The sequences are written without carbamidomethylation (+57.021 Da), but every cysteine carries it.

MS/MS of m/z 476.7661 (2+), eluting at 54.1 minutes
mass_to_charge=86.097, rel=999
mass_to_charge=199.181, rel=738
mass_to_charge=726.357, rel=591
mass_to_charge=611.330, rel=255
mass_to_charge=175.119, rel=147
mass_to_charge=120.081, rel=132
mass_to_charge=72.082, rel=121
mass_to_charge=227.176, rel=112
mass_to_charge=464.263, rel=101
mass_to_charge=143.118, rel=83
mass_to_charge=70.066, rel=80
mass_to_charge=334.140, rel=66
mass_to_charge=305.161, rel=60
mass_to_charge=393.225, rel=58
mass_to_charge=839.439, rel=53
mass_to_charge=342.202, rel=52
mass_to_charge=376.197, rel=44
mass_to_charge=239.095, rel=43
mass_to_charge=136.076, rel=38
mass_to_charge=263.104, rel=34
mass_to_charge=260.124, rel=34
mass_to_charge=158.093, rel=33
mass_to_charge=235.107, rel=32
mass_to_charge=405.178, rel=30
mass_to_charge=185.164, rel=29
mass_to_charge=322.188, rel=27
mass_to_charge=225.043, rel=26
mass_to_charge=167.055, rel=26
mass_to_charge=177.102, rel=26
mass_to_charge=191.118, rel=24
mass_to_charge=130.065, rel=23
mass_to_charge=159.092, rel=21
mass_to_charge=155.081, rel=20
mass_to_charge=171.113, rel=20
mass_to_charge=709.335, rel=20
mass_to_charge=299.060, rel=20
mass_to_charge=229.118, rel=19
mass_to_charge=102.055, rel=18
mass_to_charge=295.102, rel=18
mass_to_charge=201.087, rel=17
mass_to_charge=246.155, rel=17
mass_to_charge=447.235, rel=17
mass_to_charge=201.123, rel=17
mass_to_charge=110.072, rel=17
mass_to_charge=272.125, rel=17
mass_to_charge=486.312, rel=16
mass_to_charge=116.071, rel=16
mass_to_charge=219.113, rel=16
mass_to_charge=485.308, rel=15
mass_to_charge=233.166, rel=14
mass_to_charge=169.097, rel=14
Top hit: LIDFAAFR (0.99)
Modifications: none
Chemical formula: C46H69N11O11
Explained intensity: 82%
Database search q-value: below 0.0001
Protein match: Serine hydroxymethyltransferase (glyA, Q0RDA3)
Residues: 186-193
Organism: Frankia alni
Observed mass: 951.518 Da
Fragment annotation:
m/z 175.12: y1
m/z 322.19: y2
m/z 393.23: y3
m/z 464.26: y4
m/z 611.33: y5
m/z 726.36: y6
m/z 839.44: y7
m/z 227.18: b2
m/z 342.20: b3
m/z 158.09: y1-NH3
m/z 305.16: y2-NH3
m/z 376.20: y3-NH3
m/z 447.24: y4-NH3
m/z 709.34: y6-NH3
m/z 199.18: a2
m/z 191.12: internal-FA-CO
m/z 201.12: internal-ID-CO
m/z 219.11: internal-FA
m/z 229.12: internal-ID
m/z 235.11: internal-DF-CO
m/z 263.10: internal-DF
m/z 334.14: internal-DFA
m/z 405.18: internal-DFAA
m/z 86.10: immonium L/I
m/z 120.08: immonium F

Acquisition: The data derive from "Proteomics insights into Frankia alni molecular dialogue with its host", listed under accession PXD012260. The biological source of the sample is Frankia alni ACN14a. The sample: strain: ACN14a. Peptides were generated by digestion with trypsin. Tandem mass spectra were obtained on Q Exactive.